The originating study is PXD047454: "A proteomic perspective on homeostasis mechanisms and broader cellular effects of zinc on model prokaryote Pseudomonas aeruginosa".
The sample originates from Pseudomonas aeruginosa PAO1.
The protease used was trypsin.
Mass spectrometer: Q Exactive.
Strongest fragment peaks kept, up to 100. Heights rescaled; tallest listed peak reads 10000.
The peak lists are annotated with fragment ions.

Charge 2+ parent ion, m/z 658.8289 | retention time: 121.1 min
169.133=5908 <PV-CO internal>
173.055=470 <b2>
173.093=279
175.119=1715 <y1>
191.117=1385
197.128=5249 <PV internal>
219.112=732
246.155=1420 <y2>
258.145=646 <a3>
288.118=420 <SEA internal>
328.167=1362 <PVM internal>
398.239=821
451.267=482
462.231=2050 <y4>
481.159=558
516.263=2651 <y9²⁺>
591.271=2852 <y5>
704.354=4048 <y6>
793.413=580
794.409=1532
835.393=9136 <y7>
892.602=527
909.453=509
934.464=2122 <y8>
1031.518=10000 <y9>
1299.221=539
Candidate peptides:
* DGIPVMLESEAR [almost certain, 99%]
Chemical formula: C55H93N15O20S
Theoretical neutral mass: 1315.6442 Da
Precursor error: -0.7 ppm
Matched intensity: 86%
Cleavages seen: 9 of 11
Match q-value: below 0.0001
Protein's organism: Pseudomonas aeruginosa
Precursor neutral mass: 1315.643 Da